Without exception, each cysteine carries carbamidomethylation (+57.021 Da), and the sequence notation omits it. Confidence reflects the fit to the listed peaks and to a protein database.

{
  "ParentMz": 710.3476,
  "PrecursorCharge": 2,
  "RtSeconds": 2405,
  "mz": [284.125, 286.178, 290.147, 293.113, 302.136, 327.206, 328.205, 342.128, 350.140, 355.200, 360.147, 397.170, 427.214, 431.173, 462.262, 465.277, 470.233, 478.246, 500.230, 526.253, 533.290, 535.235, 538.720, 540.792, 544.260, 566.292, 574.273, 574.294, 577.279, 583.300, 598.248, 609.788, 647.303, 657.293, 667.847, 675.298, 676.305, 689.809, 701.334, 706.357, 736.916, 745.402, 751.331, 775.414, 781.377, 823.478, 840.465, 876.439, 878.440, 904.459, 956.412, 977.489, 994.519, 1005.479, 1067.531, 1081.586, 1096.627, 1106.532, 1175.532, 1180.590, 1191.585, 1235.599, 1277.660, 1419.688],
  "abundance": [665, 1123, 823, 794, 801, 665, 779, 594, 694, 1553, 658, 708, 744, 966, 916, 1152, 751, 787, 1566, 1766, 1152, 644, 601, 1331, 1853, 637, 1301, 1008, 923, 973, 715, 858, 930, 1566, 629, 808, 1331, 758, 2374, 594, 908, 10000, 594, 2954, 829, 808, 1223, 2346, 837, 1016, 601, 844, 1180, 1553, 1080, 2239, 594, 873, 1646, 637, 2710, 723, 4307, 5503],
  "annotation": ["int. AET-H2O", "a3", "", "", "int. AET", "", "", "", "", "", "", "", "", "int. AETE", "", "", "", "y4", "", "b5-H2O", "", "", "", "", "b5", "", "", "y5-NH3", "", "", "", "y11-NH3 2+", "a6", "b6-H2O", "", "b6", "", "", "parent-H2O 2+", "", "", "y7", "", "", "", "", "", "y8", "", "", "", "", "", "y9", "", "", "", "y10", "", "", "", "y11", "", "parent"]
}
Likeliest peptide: IAETEMPGLMATR [secure, 99%]
Elemental formula: C59H102N16O20S2
Bonds covered: 6 of 12
From protein: Adenosylhomocysteinase (ahcY, Q9ABH0)
Location: 21-33
Species: Caulobacter vibrioides
Observed mass: 1418.681 Da
Termini: one end was not made by the enzyme

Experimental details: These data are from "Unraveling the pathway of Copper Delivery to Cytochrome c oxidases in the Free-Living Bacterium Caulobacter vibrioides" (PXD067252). The sample under study is from Caulobacter vibrioides NA1000. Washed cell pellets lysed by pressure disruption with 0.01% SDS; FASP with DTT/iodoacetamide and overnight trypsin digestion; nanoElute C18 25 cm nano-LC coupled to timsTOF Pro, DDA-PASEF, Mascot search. Sample details: strain: NA1000; material: whole cells. For digestion, trypsin was used. Recorded on timsTOF Pro.